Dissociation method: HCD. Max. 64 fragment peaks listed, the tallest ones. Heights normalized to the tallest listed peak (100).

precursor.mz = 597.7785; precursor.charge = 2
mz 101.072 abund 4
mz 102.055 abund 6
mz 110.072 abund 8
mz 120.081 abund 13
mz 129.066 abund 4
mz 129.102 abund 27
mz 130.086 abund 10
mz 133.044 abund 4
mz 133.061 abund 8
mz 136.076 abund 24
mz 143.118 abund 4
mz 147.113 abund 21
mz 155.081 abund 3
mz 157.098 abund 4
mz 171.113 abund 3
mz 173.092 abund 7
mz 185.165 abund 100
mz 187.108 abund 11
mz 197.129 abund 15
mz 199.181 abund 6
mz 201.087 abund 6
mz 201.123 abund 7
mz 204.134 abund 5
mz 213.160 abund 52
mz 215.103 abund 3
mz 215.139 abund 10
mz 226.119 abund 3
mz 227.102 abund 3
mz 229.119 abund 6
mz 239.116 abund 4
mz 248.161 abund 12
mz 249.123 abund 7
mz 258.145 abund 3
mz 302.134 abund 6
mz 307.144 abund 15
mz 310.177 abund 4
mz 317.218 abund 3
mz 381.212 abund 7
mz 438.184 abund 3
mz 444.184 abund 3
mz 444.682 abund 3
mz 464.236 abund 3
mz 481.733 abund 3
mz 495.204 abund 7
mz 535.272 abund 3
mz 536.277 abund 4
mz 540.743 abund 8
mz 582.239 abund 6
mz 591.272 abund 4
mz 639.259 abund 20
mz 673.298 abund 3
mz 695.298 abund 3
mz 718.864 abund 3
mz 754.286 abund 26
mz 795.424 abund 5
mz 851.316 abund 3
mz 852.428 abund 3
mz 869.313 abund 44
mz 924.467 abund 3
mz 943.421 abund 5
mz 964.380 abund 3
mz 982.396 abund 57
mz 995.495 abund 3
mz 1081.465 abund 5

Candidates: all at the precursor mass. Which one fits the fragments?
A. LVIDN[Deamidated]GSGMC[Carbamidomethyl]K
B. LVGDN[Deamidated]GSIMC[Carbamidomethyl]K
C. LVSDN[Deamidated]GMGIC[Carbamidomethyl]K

Pick A, LVIDN[Deamidated]GSGMC[Carbamidomethyl]K.

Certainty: 99%
Peak assignments: {"y1+": 147.11, "y2+": 307.14, "y3+": 438.18, "y4+": 495.20, "y5+": 582.24, "y6+": 639.26, "y7+": 754.29, "y8+": 869.31, "y9+": 982.40, "y10+": 1081.47, "b2+": 213.16, "y1-H2O+": 129.10, "y1-NH3+": 130.09, "y9-H2O+": 964.38, "a2+": 185.17, "ID-CO internal": 201.12, "ID internal": 229.12, "C(cam) immonium": 133.04}